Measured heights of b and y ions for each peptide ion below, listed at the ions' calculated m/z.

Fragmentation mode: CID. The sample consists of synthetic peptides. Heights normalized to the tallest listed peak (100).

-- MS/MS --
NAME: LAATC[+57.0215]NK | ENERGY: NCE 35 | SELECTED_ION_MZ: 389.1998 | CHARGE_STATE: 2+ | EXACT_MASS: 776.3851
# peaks
517.244,"100" = b5
357.213,"79" = b4
261.156,"58" = y2
185.128,"31" = b2
332.658,"30" = y6++
664.308,"30" = y6
147.113,"26" = y1
593.271,"15" = y5
631.287,"13" = b6
256.166,"6" = b3
522.234,"2" = y4

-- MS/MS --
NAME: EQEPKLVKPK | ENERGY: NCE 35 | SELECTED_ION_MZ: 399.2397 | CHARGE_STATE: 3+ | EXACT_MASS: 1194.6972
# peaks
405.284,"100" = y7++
469.805,"17" = y8++
525.303,"12" = b9++
471.329,"10" = y4
372.261,"7" = y3
584.413,"7" = y5
356.758,"6" = y6++
292.710,"5" = y5++
244.166,"3" = y2
363.195,"2" = b6++
258.108,"1" = b2
236.168,"1" = y4++
533.835,"1" = y9++
147.113,"1" = y1
186.634,"1" = y3++
484.204,"1" = b4
712.508,"1" = y6
412.729,"1" = b7++
612.299,"1" = b5
476.777,"1" = b8++
824.451,"1" = b7
952.546,"1" = b8
387.151,"1" = b3

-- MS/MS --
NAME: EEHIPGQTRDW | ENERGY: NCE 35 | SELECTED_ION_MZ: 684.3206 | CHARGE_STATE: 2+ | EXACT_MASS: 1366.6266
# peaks
859.406,"100" = y7
509.235,"32" = b4
582.276,"24" = b10++
396.151,"22" = b3
396.188,"22" = b7++
663.310,"19" = b6
555.278,"14" = y9++
606.288,"9" = b5
577.273,"7" = y4
972.490,"6" = y8
430.206,"3" = y7++
705.331,"2" = y5
476.225,"2" = y3
762.353,"2" = y6
524.762,"2" = b9++
205.097,"2" = y1
1163.544,"2" = b10
791.368,"2" = b7
353.169,"2" = y5++
320.124,"2" = y2
332.158,"1" = b6++
1109.549,"1" = y9
892.416,"1" = b8
259.092,"1" = b2
1048.517,"1" = b9
1238.591,"1" = y10

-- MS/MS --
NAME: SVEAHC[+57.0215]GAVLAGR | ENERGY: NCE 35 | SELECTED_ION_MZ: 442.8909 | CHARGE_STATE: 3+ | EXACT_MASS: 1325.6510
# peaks
570.783,"100" = y11++
416.262,"35" = y4
303.178,"28" = y3
187.108,"16" = b2
548.266,"13" = b11++
512.748,"12" = b10++
456.206,"12" = b9++
515.330,"10" = y5
812.336,"9" = b8
232.140,"9" = y2
406.671,"9" = b8++
506.261,"8" = y10++
911.404,"7" = b9
258.169,"6" = y5++
208.634,"5" = y4++
470.743,"4" = y9++
316.150,"2" = b3
643.389,"1" = y7
620.317,"1" = y12++
402.213,"1" = y8++
175.119,"1" = y1
371.153,"1" = b7++
586.367,"1" = y6
741.298,"1" = b7
803.419,"1" = y8
524.246,"1" = b5
387.187,"1" = b4
342.642,"1" = b6++
293.687,"1" = y6++
576.777,"1" = b12++
684.277,"1" = b6
152.092,"1" = y3++
1024.488,"1" = b10
262.627,"1" = b5++

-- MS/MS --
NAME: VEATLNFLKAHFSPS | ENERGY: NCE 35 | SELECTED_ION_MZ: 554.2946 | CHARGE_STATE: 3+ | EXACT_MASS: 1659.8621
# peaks
716.883,"100" = y13++
781.404,"31" = y14++
229.118,"15" = b2
729.891,"13" = b13++
681.364,"9" = y12++
203.103,"7" = y2
630.840,"6" = y11++
686.375,"3" = b12++
574.262,"3" = y5
574.298,"3" = y10++
773.394,"3" = y7
612.840,"2" = b11++
300.155,"2" = b3
290.135,"2" = y3
645.299,"1" = y6
517.277,"1" = y9++
437.203,"1" = y4
775.398,"1" = b7
514.287,"1" = b5
886.478,"1" = y8
401.203,"1" = b4
628.330,"1" = b6
888.483,"1" = b8
1033.547,"1" = y9
508.792,"1" = b9++
387.201,"1" = y7++
778.417,"1" = b14++
1147.589,"1" = y10
1087.615,"1" = b10
1016.578,"1" = b9
1224.674,"1" = b11
1260.674,"1" = y11
544.311,"1" = b10++
1361.721,"1" = y12

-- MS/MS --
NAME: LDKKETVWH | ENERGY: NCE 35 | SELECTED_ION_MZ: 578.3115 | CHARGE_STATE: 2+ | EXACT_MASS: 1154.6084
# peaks
464.256,"100" = y7++
1000.546,"52" = b8
799.410,"20" = y6
671.315,"14" = y5
342.156,"13" = y2
521.769,"11" = y8++
542.272,"11" = y4
814.467,"10" = b7
441.224,"8" = y3
715.398,"6" = b6
485.308,"5" = b4
614.351,"4" = b5
500.777,"4" = b8++
400.208,"3" = y6++
927.505,"2" = y7
357.213,"2" = b3
229.118,"1" = b2
407.737,"1" = b7++
1042.532,"1" = y8
336.161,"1" = y5++
358.203,"1" = b6++
243.158,"1" = b4++

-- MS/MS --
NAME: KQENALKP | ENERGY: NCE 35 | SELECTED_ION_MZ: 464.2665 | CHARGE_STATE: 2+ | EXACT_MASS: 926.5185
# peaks
684.367,"100" = b6
428.287,"78" = y4
571.283,"70" = b5
799.431,"69" = y7
244.166,"55" = y2
406.735,"42" = b7++
400.219,"42" = y7++
357.250,"41" = y3
542.330,"37" = y5
386.203,"36" = b3
671.372,"26" = y6
257.161,"19" = b2
812.462,"17" = b7
500.246,"12" = b4
336.190,"11" = y6++
342.687,"10" = b6++
286.145,"7" = b5++

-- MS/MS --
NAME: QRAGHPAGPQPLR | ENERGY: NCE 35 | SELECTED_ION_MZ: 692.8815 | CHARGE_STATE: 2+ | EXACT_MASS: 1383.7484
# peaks
835.478,"100" = y8
1100.596,"74" = y11
628.852,"65" = y12++
550.284,"57" = b5
1210.644,"52" = b12
647.337,"48" = b6
667.389,"45" = y6
1000.507,"36" = b10
385.256,"28" = y3
500.757,"22" = b10++
1029.559,"21" = y10
972.537,"21" = y9
285.167,"19" = b2
775.396,"18" = b8
610.367,"15" = y5
515.283,"13" = y10++
413.226,"11" = b4
718.374,"10" = b7
738.426,"9" = y7
324.172,"4" = b6++
418.243,"4" = y8++
388.202,"4" = b8++
872.449,"3" = b9
334.198,"1" = y6++
513.314,"1" = y4

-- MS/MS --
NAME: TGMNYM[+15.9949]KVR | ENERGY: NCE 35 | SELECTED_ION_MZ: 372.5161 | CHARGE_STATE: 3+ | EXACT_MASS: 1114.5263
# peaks
507.747,"100" = y8++
479.236,"88" = y7++
413.716,"33" = y6++
159.076,"12" = b2
356.694,"8" = y5++
274.187,"3" = y2
175.119,"2" = y1
402.282,"2" = y3
275.163,"2" = y4++
471.215,"1" = b8++
290.117,"1" = b3
549.318,"1" = y4
567.223,"1" = b5
201.645,"1" = y3++
404.160,"1" = b4
712.381,"1" = y5
826.424,"1" = y6
714.259,"1" = b6
842.354,"1" = b7
137.597,"1" = y2++